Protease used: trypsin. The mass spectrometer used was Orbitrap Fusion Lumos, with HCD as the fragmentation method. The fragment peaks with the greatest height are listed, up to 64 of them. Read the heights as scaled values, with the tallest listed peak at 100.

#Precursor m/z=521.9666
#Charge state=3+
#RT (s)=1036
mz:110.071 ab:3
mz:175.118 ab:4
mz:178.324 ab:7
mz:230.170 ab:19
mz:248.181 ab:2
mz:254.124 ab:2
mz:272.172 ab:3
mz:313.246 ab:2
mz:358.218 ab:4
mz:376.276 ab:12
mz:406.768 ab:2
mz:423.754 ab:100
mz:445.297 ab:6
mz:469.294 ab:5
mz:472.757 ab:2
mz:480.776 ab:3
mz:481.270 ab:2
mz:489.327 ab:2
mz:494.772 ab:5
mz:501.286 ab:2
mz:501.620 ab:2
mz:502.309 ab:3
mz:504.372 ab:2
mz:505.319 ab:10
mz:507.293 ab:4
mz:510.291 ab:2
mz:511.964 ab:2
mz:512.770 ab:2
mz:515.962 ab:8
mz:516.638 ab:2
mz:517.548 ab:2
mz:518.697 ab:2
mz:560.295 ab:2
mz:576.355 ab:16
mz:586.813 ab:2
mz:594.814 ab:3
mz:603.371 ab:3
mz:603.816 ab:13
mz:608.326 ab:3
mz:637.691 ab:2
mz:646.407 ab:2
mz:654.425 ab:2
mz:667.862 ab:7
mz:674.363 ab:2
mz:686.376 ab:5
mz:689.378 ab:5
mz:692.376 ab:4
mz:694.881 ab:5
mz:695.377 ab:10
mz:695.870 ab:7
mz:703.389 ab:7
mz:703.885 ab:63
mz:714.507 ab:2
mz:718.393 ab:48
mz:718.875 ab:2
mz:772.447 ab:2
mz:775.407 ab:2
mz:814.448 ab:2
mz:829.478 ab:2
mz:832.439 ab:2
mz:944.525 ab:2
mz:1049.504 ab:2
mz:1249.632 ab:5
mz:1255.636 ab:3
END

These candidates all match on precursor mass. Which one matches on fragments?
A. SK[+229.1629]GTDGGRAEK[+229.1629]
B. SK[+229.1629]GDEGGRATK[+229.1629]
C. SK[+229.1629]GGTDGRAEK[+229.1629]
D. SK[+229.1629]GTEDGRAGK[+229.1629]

Option A: SK[+229.1629]GTDGGRAEK[+229.1629]. Number of matched b and y ions: 13 for A, 5 for B, 10 for C and 7 for D.

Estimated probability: 99%
Identified fragments:
376.276,y1
505.319,y2
576.355,y3
423.754,y6++
481.270,y7++
560.295,y9++
445.297,b2
603.371,b4
718.393,b5
775.407,b6
832.439,b7
494.772,b8++
594.814,b10++
358.218,y4-NH3++
772.447,y5-NH3
829.478,y6-NH3
472.757,y7-NH3++
515.962,prec-H2O+++
230.170,cleaved tag